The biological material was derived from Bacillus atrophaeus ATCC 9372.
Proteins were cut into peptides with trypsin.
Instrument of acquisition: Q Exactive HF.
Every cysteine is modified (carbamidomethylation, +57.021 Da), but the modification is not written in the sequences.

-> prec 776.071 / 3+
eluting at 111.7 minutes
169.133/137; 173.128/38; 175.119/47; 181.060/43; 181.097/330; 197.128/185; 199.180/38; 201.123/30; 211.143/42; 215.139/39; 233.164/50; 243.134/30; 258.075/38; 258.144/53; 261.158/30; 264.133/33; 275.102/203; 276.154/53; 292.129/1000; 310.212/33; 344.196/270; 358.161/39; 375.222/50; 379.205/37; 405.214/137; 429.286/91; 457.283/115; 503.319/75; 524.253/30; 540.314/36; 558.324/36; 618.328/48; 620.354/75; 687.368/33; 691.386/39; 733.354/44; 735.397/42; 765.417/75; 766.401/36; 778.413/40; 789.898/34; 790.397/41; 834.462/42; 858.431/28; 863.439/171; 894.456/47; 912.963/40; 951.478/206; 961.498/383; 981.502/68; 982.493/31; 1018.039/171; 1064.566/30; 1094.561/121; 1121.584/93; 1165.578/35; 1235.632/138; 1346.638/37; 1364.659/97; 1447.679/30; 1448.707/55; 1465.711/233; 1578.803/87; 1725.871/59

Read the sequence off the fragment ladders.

The neutral mass calculated from the precursor m/z 776.071 and charge 3+ is 2325.191 Da.

y series, C-terminal end first, starting from the mass of water plus a proton (19.018):
y2 276.154: +257.136 = a gap that may be A + W, or E + K, or R + T (this step gives no order)
y3 375.222: +99.068 = V
y4 503.319: +128.097 = K
y6 765.417: +262.098 = a gap that may be D + F, or M + M (this step gives no order)
y7 894.456: +129.039 = E
y8 951.478: +57.022 = G
y9 1064.566: +113.088 = L/I
y10 1121.584: +57.018 = G
y11 1235.632: +114.048 = N
y12 1364.659: +129.027 = E
y13 1465.711: +101.052 = T
y14 1578.803: +113.092 = L/I
y15 1725.871: +147.068 = F
MH+ - last y ion: 600.33 = a gap, left open

Take a proton (1.007) as the start and read the b series from the N-terminus:
b2 292.129: +291.122 = a gap that may be Q + Y (this step gives no order)
b3 405.214: +113.085 = L/I

Given the precursor mass, the b ion at 405.214 and the y ion at 1725.871 break bonds that are 196.12 apart: a gap that may be P + V (this step gives no order)

Partial sequence: [291.122 Da]L[196.12 Da]FLTENGLGE[262.098 Da]KV[257.136 Da]. Each L may be isoleucine.

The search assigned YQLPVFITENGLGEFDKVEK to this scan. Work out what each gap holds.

YQ weighs 291.122, for the gap of 291.122.
PV weighs 196.121, for the gap of 196.12.
FD weighs 262.095, for the gap of 262.098.
EK weighs 257.138, for the gap of 257.136.
The peptide's calculated mass is 2325.189 Da.

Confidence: very strong
Annotated peaks: {"276.154": "y2", "375.222": "y3", "503.319": "y4", "765.417": "y6", "894.456": "y7", "951.478": "y8", "1064.566": "y9", "1121.584": "y10", "1235.632": "y11", "1364.659": "y12", "1465.711": "y13", "733.354": "y13 2+", "1578.803": "y14", "789.898": "y14 2+", "1725.871": "y15", "863.439": "y15 2+", "912.963": "y16 2+", "961.498": "y17 2+", "1018.039": "y18 2+", "292.129": "b2", "405.214": "b3", "258.144": "y2-H2O", "1346.638": "y12-H2O", "1448.707": "y13-NH3", "275.102": "b2-NH3", "264.133": "a2", "169.133": "int(PV-CO)", "197.128": "int(PV)", "211.143": "int(LP)", "215.139": "int(IT)", "233.164": "int(FI-CO)", "261.158": "int(FI)", "310.212": "int(LPV)", "344.196": "int(PVF)", "457.283": "int(LPVF)", "558.324": "int(PVFIT)", "687.368": "int(PVFITE)", "790.397": "y14 2+ 13C"}